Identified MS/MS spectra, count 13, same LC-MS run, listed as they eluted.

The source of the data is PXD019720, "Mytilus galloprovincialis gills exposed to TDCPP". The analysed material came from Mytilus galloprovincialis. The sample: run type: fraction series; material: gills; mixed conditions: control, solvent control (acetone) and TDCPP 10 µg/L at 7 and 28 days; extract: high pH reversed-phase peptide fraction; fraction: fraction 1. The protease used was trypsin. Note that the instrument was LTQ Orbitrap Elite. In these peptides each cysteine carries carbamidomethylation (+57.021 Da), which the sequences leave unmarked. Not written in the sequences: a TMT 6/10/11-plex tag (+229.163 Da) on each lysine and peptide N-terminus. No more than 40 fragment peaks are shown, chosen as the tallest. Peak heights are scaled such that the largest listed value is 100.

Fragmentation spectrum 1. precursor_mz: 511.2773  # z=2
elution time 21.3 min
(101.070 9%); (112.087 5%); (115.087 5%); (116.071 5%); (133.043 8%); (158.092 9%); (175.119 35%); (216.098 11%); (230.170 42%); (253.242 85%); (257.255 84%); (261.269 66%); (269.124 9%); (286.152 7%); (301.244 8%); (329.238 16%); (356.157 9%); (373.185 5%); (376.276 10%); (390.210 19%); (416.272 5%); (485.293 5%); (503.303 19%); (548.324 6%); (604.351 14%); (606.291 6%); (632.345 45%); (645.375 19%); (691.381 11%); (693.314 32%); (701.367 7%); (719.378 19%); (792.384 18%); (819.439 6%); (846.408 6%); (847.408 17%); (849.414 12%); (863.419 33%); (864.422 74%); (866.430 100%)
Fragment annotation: y1 +R at 175.119; y3 +SQ at 390.210; y5 +SE at 606.291; y6 +S at 693.314; b1 +V at 329.238; b2 +S at 416.272; b3 +S at 503.303; b4 +E at 632.345; b5 +S at 719.378; y1-17 at 158.092; y2-17 at 286.152; y3-17 at 373.185; b3-18 at 485.293; b5-18 at 701.367; a1 at 301.244; a4 at 604.351; a5 at 691.381; immonium Q at 101.070; immonium R-17 at 112.087; tag ion at 230.170
Hits:
1. VSSESQR | 99%
Formula: C38[13C]4H73N12[15N]O16
Precursor mass error: -0.2 ppm
Bonds covered: 6 of 6
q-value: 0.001

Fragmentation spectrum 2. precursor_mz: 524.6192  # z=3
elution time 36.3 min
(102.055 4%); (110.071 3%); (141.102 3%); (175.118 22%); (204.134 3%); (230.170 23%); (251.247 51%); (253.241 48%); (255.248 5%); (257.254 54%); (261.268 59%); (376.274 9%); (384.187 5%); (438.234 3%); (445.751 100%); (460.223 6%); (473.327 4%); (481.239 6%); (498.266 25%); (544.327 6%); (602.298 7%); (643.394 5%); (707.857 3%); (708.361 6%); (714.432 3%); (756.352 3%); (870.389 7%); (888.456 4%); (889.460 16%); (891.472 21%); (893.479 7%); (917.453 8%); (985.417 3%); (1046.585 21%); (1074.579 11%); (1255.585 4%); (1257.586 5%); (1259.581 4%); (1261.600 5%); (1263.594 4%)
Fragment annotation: y1 +R at 175.118; y4 +PPE at 498.266; y6 +EE at 756.352; y7 +N at 870.389; y8 +D at 985.417; b5 at 1074.579; y3-17 at 384.187; y4-17 at 481.239; a5 at 1046.585; immonium E at 102.055; tag ion at 230.170
Hits:
1. KDNEEPPER | 90%
Formula: C61[13C]8H112N16[15N]2O23
Precursor mass error: +0.1 ppm
Bonds covered: 5 of 8
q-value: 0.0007

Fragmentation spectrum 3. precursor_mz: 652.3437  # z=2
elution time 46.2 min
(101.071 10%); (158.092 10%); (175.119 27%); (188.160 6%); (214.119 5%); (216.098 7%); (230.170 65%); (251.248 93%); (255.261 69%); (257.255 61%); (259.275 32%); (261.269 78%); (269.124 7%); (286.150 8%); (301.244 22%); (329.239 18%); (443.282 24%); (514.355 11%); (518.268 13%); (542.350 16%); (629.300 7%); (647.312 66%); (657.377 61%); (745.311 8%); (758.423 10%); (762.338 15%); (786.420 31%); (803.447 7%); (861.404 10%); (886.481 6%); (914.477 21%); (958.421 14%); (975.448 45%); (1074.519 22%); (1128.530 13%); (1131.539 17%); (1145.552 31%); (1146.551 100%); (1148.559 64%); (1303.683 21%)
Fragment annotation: y1 +R at 175.119; y4 +QSQ at 518.268; y5 +E at 647.312; y6 +D at 762.338; y7 +V at 861.404; y8 +N at 975.448; b1 +V at 329.239; b2 +N at 443.282; b3 +V at 542.350; b4 +D at 657.377; b5 +E at 786.420; b6 +Q at 914.477; y1-17 at 158.092; y2-17 at 286.150; y5-18 at 629.300; y6-17 at 745.311; y8-17 at 958.421; a1 at 301.244; a3 at 514.355; a5 at 758.423; a6 at 886.481; prec at 1303.683; immonium Q at 101.071; tag ion at 230.170
Hits:
1. VNVDEQSQR | 99%
Formula: C50[13C]4H91N16[15N]O20
Precursor mass error: -0.2 ppm
Bonds covered: 7 of 8
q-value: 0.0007

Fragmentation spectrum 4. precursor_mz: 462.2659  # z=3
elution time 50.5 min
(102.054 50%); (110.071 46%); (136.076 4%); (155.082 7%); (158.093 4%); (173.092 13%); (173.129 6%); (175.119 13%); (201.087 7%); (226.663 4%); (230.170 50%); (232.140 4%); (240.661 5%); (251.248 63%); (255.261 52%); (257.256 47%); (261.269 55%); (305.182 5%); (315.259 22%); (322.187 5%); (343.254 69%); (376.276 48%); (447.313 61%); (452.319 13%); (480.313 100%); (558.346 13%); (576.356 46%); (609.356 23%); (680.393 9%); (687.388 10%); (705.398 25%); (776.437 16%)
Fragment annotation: y1 +K at 376.276; y2 +A at 447.313; y3 +E at 576.356; y4 +E at 705.398; y5 +A at 776.437; b1 +I at 343.254; b2 +H at 480.313; b2^2 at 240.661; b3 +E at 609.356; b3^2 at 305.182; b4 +A at 680.393; y3-18 at 558.346; y4-18 at 687.388; a1 at 315.259; a2 at 452.319; internal EA-28 at 173.092; internal EA at 201.087; immonium E at 102.054; immonium H at 110.071; tag ion at 230.170
Hits:
1. IHEAEEAK | 99%
Formula: C55[13C]8H103N13[15N]2O19
Precursor mass error: -0.4 ppm
Bonds covered: 7 of 7
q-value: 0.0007

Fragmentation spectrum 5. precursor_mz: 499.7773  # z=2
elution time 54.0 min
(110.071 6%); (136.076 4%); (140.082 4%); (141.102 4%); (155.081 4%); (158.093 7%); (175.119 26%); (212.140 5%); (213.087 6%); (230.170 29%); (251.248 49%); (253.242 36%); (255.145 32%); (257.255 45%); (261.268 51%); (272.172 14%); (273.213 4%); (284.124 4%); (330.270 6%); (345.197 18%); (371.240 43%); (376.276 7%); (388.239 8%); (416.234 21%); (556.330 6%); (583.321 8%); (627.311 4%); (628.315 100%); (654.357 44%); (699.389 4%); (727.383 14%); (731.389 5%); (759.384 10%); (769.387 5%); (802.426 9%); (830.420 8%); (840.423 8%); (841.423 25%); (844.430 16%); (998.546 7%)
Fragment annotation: y1 +R at 175.119; y2 +P at 272.172; y3 +V at 371.240; y5 +PD at 583.321; y6 +A at 654.357; b1 +D at 345.197; b2 +A at 416.234; b4 +PD at 628.315; b5 +V at 727.383; y1-17 at 158.093; y2-17 at 255.145; a2 at 388.239; a5 at 699.389; prec at 998.546; internal PD at 213.087; internal APD at 284.124; tag ion at 230.170
Hits:
1. DAPDVPR | 98%
Formula: C40[13C]4H72N11[15N]O14
Precursor mass error: +0.5 ppm
Bonds covered: 5 of 6
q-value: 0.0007

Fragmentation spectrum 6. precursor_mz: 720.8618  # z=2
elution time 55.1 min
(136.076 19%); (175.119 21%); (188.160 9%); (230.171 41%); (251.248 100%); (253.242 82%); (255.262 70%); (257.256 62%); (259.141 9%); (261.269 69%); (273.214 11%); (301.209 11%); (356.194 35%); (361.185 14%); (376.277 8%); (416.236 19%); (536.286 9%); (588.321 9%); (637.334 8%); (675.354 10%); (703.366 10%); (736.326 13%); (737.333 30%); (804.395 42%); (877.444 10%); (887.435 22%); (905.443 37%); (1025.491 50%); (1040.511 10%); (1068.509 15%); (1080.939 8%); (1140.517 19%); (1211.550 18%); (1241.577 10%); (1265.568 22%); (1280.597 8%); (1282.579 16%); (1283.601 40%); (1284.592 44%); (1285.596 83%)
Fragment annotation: y1 +R at 175.119; y4 +YPT at 536.286; y5 +T at 637.334; y9 at 1025.491; y10 +D at 1140.517; b1 +A at 301.209; b2 +D at 416.236; b4 +TA at 588.321; b5 +S at 675.354; b6 +E at 804.395; b7 +T at 905.443; b8 +Y at 1068.509; y2-17 at 259.141; y3-17 at 356.194; b7-18 at 887.435; a1 at 273.214; a7 at 877.444; a8 at 1040.511; immonium Y at 136.076; tag ion at 230.171
Hits:
1. ADTASETYPTR | 99%
Formula: C58[13C]4H98N15[15N]O23
Precursor mass error: -0.3 ppm
Bonds covered: 8 of 10
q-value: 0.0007

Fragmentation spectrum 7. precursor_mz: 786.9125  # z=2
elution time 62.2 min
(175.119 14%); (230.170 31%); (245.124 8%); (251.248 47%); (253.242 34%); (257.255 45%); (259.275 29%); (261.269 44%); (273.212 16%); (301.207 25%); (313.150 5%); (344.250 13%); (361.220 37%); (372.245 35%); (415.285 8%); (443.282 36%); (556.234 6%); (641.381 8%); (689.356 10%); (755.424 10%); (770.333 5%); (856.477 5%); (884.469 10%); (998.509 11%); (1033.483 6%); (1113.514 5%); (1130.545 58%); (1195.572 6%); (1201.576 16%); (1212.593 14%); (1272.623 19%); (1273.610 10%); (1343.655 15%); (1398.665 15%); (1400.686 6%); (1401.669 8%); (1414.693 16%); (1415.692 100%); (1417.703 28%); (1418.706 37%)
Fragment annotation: y1 +R at 175.119; y3 +VS at 361.220; y6 +NVD at 689.356; y9 +TNE at 1033.483; y10 +P at 1130.545; y11 +A at 1201.576; y12 +A at 1272.623; b1 +A at 301.207; b2 +A at 372.245; b3 +A at 443.282; b5 +PT at 641.381; b6 +N at 755.424; b7 +E at 884.469; b8 +N at 998.509; b10 +VD at 1212.593; y2-17 at 245.124; y10-17 at 1113.514; b10-17 at 1195.572; a1 at 273.212; a2 at 344.250; a3 at 415.285; a7 at 856.477; internal PTN at 313.150; internal PTNEN at 556.234; tag ion at 230.170
Hits:
1. AAAPTNENVDVSR | 99%
Formula: C62[13C]4H110N19[15N]O24
Precursor mass error: -0.1 ppm
Bonds covered: 10 of 12
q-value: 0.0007

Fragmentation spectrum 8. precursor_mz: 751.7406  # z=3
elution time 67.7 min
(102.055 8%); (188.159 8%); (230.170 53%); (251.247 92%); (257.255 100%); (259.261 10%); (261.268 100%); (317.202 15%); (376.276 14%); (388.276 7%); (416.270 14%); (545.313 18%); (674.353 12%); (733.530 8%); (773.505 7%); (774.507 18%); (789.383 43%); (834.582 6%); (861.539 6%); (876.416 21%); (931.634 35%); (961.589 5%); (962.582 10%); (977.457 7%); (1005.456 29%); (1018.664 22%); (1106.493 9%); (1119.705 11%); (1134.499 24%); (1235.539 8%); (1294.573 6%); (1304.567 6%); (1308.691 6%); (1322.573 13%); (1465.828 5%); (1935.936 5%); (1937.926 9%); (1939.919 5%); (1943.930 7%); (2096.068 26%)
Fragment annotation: y1 +K at 376.276; y2 +K at 733.530; y3 +T at 834.582; y4 +P at 931.634; y5 +S at 1018.664; y6 +T at 1119.705; b1 +S at 317.202; b2 +V at 416.270; b3 +E at 545.313; b4 +E at 674.353; b5 +D at 789.383; b6 +S at 876.416; b7 +E at 1005.456; b8 +E at 1134.499; b9 +T at 1235.539; b10 +S at 1322.573; b10-18 at 1304.567; a2 at 388.276; a7 at 977.457; immonium E at 102.055; tag ion at 230.170
Hits:
1. SVEEDSEETSPTKK | 99%
Formula: C87[13C]12H164N19[15N]3O36
Precursor mass error: +0.3 ppm
Bonds covered: 13 of 13
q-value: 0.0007

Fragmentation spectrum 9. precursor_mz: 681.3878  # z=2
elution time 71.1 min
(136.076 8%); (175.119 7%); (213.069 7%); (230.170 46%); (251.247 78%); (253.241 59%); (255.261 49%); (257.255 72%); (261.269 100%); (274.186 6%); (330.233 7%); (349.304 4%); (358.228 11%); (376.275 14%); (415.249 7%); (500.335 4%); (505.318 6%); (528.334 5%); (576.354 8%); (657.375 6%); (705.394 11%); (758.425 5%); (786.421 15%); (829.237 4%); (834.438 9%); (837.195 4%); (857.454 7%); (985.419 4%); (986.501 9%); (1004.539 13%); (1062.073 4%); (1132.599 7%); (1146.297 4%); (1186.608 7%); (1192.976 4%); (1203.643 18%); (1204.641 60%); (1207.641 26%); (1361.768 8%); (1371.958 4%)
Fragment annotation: y1 +K at 376.275; y2 +E at 505.318; y3 +A at 576.354; y4 +E at 705.394; y5 +E at 834.438; y7 +GL at 1004.539; b1 +Q at 358.228; b2 +G at 415.249; b3 +L at 528.334; b4 +E at 657.375; b5 +E at 786.421; b6 +A at 857.454; b7 +E at 986.501; a1 at 330.233; a3 at 500.335; a5 at 758.425; prec at 1361.768; tag ion at 230.170
Hits:
1. QGLEEAEK | 99%
Formula: C53[13C]8H102N12[15N]2O20
Precursor mass error: +0.5 ppm
Bonds covered: 7 of 7
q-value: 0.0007

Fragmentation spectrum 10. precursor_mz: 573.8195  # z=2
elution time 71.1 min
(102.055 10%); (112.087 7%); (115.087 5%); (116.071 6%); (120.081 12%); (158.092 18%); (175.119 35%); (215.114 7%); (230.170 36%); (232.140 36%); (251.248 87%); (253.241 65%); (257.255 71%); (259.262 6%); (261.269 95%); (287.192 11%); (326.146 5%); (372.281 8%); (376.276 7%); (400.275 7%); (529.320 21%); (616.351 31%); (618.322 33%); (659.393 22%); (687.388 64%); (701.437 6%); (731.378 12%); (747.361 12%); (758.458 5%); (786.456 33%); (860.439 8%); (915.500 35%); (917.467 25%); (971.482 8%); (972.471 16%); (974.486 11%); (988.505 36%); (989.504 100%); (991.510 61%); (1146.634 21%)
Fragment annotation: y1 +R at 175.119; y2 +G at 232.140; y6 at 618.322; y7 +E at 747.361; b1 +G at 287.192; b2 +I at 400.275; b3 +E at 529.320; b4 +S at 616.351; b5 +A at 687.388; b6 +V at 786.456; b7 +E at 915.500; y1-17 at 158.092; y2-17 at 215.114; a2 at 372.281; a5 at 659.393; a6 at 758.458; prec at 1146.634; immonium E at 102.055; immonium R-17 at 112.087; tag ion at 230.170
Hits:
1. GIESAVEGR | 99%
Formula: C45[13C]4H84N13[15N]O17
Precursor mass error: +0.1 ppm
Bonds covered: 8 of 8
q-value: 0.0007

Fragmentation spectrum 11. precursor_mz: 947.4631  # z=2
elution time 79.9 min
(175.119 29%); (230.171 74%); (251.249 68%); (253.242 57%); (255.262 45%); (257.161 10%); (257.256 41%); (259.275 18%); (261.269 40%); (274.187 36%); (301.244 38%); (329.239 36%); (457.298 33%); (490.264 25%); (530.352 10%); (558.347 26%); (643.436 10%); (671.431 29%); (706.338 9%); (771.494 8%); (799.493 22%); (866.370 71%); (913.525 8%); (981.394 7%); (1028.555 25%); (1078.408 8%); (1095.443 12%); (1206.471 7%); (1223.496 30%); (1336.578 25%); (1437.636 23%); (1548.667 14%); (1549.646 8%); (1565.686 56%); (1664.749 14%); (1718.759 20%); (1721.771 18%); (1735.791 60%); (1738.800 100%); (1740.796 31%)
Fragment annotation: y1 +R at 175.119; y2 +V at 274.187; y4 +SE at 490.264; y6 +SE at 706.338; y7 +C at 866.370; y8 +D at 981.394; y9 +N at 1095.443; y10 +Q at 1223.496; y11 +L at 1336.578; y12 +T at 1437.636; y13 +Q at 1565.686; b1 +V at 329.239; b2 +Q at 457.298; b3 +T at 558.347; b4 +L at 671.431; b5 +Q at 799.493; b6 +N at 913.525; b7 +D at 1028.555; y2-17 at 257.161; y9-17 at 1078.408; y10-17 at 1206.471; y13-17 at 1548.667; a1 at 301.244; a3 at 530.352; a4 at 643.436; a5 at 771.494; tag ion at 230.171
Hits:
1. VQTLQNDCSESEVR | 99%
Formula: C73[13C]4H129N22[15N]O30S
Precursor mass error: +0.8 ppm
Bonds covered: 11 of 13
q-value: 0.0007

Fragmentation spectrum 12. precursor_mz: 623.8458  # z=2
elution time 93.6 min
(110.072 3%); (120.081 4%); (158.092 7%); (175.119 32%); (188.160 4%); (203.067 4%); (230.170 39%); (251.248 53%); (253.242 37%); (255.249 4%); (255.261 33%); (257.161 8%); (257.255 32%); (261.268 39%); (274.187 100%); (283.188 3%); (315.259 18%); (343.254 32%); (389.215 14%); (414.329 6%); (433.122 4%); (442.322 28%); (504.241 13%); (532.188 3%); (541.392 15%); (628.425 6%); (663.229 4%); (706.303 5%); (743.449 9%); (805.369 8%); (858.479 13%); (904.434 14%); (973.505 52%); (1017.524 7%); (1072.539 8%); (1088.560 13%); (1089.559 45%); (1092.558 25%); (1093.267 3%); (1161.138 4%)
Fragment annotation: y1 +R at 175.119; y2 +V at 274.187; y3 +D at 389.215; y4 +D at 504.241; y6 +SD at 706.303; y7 +V at 805.369; y8 +V at 904.434; b1 +L at 343.254; b2 +V at 442.322; b3 +V at 541.392; b4 +S at 628.425; b5 +D at 743.449; b6 +D at 858.479; b7 +D at 973.505; y1-17 at 158.092; y2-17 at 257.161; a1 at 315.259; a2 at 414.329; internal SD at 203.067; internal SDDD at 433.122; tag ion at 230.170
Hits:
1. LVVSDDDVR | 99%
Formula: C50[13C]4H92N13[15N]O19
Precursor mass error: +0.2 ppm
Bonds covered: 8 of 8
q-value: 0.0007

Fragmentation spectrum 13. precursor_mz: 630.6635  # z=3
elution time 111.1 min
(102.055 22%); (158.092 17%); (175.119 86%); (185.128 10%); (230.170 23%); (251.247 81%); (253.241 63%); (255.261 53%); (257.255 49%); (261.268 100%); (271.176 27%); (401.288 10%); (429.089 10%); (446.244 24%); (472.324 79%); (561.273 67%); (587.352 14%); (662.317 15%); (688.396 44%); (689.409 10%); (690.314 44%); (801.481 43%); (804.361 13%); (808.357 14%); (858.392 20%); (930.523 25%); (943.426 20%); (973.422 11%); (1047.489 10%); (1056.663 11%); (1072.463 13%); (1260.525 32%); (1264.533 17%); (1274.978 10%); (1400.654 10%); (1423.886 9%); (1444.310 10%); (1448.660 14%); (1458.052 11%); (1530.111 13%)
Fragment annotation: y1 +R at 175.119; y4 +LAL at 472.324; y5 +D at 587.352; y6 +T at 688.396; y7 +L at 801.481; y8 +E at 930.523; b2 +TD at 446.244; b3 +D at 561.273; b4 +E at 690.314; b5 +N at 804.361; y1-17 at 158.092; y2-17 at 271.176; b6-17 at 943.426; b7-17 at 1072.463; b10-18 at 1400.654; a4 at 662.317; internal LA at 185.128; immonium E at 102.055; tag ion at 230.170
Hits:
1. TDDENRELTDLALR | 99%
Formula: C75[13C]4H133N22[15N]O30
Precursor mass error: -0.3 ppm
Bonds covered: 10 of 13
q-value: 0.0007